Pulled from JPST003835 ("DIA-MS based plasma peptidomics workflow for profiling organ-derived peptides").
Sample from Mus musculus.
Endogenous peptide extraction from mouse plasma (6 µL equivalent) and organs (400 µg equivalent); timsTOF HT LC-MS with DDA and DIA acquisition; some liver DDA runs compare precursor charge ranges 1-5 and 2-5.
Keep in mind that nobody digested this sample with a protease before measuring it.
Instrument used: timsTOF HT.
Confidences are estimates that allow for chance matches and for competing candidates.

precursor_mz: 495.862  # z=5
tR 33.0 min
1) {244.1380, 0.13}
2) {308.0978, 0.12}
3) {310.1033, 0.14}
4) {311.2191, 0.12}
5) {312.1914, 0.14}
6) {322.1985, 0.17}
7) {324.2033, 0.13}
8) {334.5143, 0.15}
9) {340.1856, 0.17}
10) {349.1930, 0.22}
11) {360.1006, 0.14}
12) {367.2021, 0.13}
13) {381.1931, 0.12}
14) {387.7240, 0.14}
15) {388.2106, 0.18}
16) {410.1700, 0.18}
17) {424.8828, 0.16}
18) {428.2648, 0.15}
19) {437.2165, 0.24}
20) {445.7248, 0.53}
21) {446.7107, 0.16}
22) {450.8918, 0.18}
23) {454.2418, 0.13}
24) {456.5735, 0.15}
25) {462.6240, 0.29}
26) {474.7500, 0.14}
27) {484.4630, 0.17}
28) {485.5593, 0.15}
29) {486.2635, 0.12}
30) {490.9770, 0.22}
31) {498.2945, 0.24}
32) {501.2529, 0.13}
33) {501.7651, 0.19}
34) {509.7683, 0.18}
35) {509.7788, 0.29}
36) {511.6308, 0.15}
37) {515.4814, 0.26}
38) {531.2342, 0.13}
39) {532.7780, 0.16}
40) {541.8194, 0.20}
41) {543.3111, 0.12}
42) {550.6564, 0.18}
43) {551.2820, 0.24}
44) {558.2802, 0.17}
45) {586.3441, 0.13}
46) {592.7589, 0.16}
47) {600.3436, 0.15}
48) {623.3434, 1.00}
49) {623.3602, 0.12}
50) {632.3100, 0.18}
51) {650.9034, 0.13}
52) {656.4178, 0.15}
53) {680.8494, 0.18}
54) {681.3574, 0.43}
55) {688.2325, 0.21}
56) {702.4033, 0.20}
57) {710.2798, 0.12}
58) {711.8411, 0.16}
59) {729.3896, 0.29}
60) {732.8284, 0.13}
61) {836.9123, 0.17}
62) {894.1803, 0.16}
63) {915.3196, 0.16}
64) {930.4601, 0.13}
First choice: RSLRFDDKPDYSYLRQLFR
Probability: 0.90
Share of listed intensity explained: 32%; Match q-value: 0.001; Measured neutral mass: 2474.274 Da
Fragment matches:
  244.1380 b2
  340.1856 b8+++
  388.2106 b6++
  437.2165 b7-NH3++
  445.7248 b7++
  454.2418 y10+++
  498.2945 y7++
  501.2529 b8-NH3++
  509.7788 b8++
  541.8194 y8++
  623.3434 y9++
  680.8494 y10++
  702.4033 y5-NH3
  729.3896 y11++